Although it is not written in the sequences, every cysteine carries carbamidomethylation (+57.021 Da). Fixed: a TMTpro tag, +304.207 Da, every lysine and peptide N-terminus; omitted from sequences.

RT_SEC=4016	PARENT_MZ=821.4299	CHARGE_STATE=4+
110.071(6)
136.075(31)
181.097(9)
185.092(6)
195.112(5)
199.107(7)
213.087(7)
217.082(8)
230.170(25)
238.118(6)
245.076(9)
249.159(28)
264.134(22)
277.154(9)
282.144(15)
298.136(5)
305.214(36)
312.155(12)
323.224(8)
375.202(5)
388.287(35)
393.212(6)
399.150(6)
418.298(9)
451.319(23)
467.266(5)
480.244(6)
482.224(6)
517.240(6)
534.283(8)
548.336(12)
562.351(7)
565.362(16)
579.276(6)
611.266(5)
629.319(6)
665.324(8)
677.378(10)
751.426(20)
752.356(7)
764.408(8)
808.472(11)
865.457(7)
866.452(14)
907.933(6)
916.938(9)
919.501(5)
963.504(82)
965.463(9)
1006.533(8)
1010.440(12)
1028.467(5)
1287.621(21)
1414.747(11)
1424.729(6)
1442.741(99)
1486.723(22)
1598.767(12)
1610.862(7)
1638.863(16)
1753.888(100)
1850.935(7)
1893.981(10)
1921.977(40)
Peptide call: GGDMSEEKPVDPAPTTVPDGENK (confidence 99%)
Chemical formula: C122[13C]21H231N29[15N]6O49S | Error: -0.1 ppm | Intensity explained: 62% | Bond coverage: 14 of 22 | Measured neutral mass: 3281.690 Da
Assigned peaks:
mz,ion
1753.888,b11
1442.741,b8
963.504,y6
1921.977,b13
305.214,tag ion
451.319,y1
751.426,y4
1638.863,b10
565.362,y2
866.452,y5
1010.440,b7
548.336,y2-NH3
312.155,internal PVD
1414.747,y11-H2O
1893.981,a13
677.378,y3-NH3
181.097,internal PT-H2O
665.324,b4
217.082,internal SE
534.283,b3
1850.935,b12
1610.862,a10
752.356,b5
562.351,internal EK
213.087,internal DP
199.107,internal PT
185.092,internal DP-CO
480.244,internal PVDPA
399.150,internal PDGE
1424.729,b8-H2O

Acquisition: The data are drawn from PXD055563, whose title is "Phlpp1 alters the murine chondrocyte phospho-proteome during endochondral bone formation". The analysed material came from Mus musculus. The sample: material: chondrocytes; extract: total protein (unenriched); fraction: 03. The peptides result from digestion with trypsin. Data were collected on Orbitrap Fusion Lumos.